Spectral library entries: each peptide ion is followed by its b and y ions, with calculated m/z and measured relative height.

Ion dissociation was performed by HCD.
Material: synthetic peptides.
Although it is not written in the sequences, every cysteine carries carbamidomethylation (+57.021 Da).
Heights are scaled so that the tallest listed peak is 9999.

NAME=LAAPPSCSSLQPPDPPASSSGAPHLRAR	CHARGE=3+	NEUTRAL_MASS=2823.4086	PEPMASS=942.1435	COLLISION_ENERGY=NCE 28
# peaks
175.119:197 [y1]
185.128:636 [b2]
256.166:202 [b3]
353.218:63 [b4]
569.807:66 [y11(2+)]
653.852:152 [y13(2+)]
697.334:71 [b7]
702.379:9999 [y14(2+)]
749.453:62 [y6]
759.892:88 [y15(2+)]
856.945:938 [y17(2+)]
871.398:62 [b9]
920.974:172 [y18(2+)]
977.516:112 [y19(2+)]
984.482:65 [b10]
1021.032:140 [y20(2+)]
1064.548:203 [y21(2+)]
1112.541:116 [b11]
1144.564:91 [y22(2+)]
1188.080:168 [y23(2+)]
1236.606:593 [y24(2+)]
1285.132:374 [y25(2+)]
1320.651:105 [y26(2+)]
1403.750:876 [y14]
1712.883:58 [y17]
END

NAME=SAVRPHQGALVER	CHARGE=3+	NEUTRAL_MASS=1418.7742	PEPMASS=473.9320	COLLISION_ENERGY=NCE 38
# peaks
159.076:3257 [b2]
175.119:9999 [y1]
304.162:1359 [y2]
324.682:1056 [b6(2+)]
388.712:1175 [b7(2+)]
403.230:1509 [y3]
414.246:1734 [b4]
417.222:1710 [b8(2+)]
452.741:866 [b9(2+)]
503.775:1571 [y9(2+)]
511.299:1837 [b5]
516.314:1826 [y4]
581.826:1008 [y10(2+)]
587.351:1119 [y5]
631.360:4089 [y11(2+)]
644.373:7021 [y6]
648.358:5893 [b6]
666.878:2683 [y12(2+)]
772.431:1554 [y7]
1006.543:908 [y9]
END

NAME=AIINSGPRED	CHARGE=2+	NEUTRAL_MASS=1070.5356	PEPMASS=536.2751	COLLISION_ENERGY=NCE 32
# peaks
134.045:195 [y1]
185.128:8944 [b2]
263.087:72 [y2]
287.135:41 [y5(2+)]
298.213:1238 [b3]
330.651:137 [y6(2+)]
387.672:269 [y7(2+)]
412.255:220 [b4]
419.188:130 [y3]
444.215:749 [y8(2+)]
499.287:179 [b5]
500.757:66 [y9(2+)]
516.241:1833 [y4]
556.309:15 [b6]
573.263:3464 [y5]
660.295:5463 [y6]
774.338:9999 [y7]
809.463:63 [b8]
887.422:7372 [y8]
938.505:23 [b9]
1000.506:102 [y9]
END

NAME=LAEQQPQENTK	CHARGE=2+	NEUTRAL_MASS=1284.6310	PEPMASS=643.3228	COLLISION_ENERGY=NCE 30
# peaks
147.113:210 [y1]
185.128:2084 [b2]
248.160:299 [y2]
314.171:828 [b3]
358.682:551 [y6(2+)]
362.203:669 [y3]
442.230:898 [b4]
486.741:261 [y8(2+)]
491.246:788 [y4]
551.262:162 [y9(2+)]
570.288:929 [b5]
586.781:160 [y10(2+)]
619.305:319 [y5]
716.357:9999 [y6]
795.400:37 [b7]
844.416:1105 [y7]
924.442:94 [b8]
972.474:937 [y8]
1101.517:1053 [y9]
1172.554:499 [y10]
END

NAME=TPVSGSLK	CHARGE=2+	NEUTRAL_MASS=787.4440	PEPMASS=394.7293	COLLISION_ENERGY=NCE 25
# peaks
147.113:9999 [y1]
298.176:576 [b3]
442.230:1573 [b5]
529.262:942 [b6]
642.346:3999 [b7]
END

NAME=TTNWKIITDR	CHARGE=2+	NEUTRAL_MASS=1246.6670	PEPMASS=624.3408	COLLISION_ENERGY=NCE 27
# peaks
175.119:3091 [y1]
203.103:2148 [b2]
290.146:569 [y2]
317.146:2505 [b3]
373.232:209 [y6(2+)]
391.194:2292 [y3]
466.272:1170 [y7(2+)]
503.225:2251 [b4]
504.278:4914 [y4]
523.293:9687 [y8(2+)]
573.817:2934 [y9(2+)]
617.362:9999 [y5]
631.320:738 [b5]
744.404:2185 [b6]
745.457:7826 [y6]
857.488:842 [b7]
931.536:3525 [y7]
958.536:89 [b8]
1045.579:2495 [y8]
1073.563:1398 [b9]
END

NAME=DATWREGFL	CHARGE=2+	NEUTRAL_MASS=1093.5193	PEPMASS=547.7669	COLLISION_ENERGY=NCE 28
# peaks
132.102:6127 [y1]
187.071:5200 [b2]
279.170:2605 [y2]
288.119:2386 [b3]
404.211:238 [y6(2+)]
454.735:3564 [y7(2+)]
482.220:392 [b8(2+)]
621.336:6201 [y5]
630.299:2235 [b5]
759.342:1200 [b6]
807.415:9999 [y6]
816.363:3523 [b7]
908.462:9491 [y7]
963.432:4482 [b8]
979.500:520 [y8]
END

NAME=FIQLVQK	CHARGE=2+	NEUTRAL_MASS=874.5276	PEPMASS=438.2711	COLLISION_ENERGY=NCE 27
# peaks
147.113:810 [y1]
261.160:2167 [b2]
275.171:1795 [y2]
308.195:205 [y5(2+)]
364.737:519 [y6(2+)]
374.240:1854 [y3]
389.218:1173 [b3]
487.324:2510 [y4]
502.302:381 [b4]
601.371:167 [b5]
615.382:9999 [y5]
728.466:2143 [y6]
END

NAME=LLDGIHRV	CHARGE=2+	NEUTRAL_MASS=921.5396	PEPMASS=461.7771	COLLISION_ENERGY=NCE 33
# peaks
118.086:131 [y1]
227.175:1084 [b2]
262.669:114 [y4(2+)]
274.187:626 [y2]
291.180:760 [y5(2+)]
342.202:207 [b3]
348.693:994 [y6(2+)]
399.224:268 [b4]
403.238:93 [b7(2+)]
405.235:798 [y7(2+)]
411.246:2213 [y3]
524.330:414 [y4]
581.352:5580 [y5]
696.379:9999 [y6]
809.463:2285 [y7]
END

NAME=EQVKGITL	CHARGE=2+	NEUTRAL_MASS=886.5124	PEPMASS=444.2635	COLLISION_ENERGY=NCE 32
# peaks
132.102:9999 [y1]
233.150:9574 [y2]
258.108:2365 [b2]
357.177:401 [b3]
403.255:251 [y4]
485.272:216 [b4]
531.350:3056 [y5]
542.293:1228 [b5]
630.419:2846 [y6]
655.377:1333 [b6]
756.425:485 [b7]
END

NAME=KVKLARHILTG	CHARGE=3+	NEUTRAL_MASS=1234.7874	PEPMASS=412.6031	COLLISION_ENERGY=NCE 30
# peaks
177.087:9999 [y2]
228.171:807 [b2]
417.277:3247 [b7(2+)]
473.819:9887 [b8(2+)]
530.361:9644 [b9(2+)]
554.353:814 [y10(2+)]
END

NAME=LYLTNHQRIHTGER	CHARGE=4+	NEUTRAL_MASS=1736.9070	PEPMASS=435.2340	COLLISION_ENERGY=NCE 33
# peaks
175.119:1889 [y1]
277.155:1412 [b2]
300.148:329 [y5(2+)]
361.183:716 [y3]
378.536:1470 [y9(3+)]
416.550:1019 [y10(3+)]
426.235:373 [b10(3+)]
434.741:1003 [y7(2+)]
450.232:2763 [y11(3+)]
462.231:1479 [y4]
487.927:3772 [y12(3+)]
498.770:2759 [y8(2+)]
513.778:193 [b8(2+)]
542.282:1356 [y13(3+)]
567.300:2859 [y9(2+)]
599.290:971 [y5]
605.329:130 [b5]
624.321:4809 [y10(2+)]
674.845:9999 [y11(2+)]
712.374:543 [y6]
731.387:1539 [y12(2+)]
END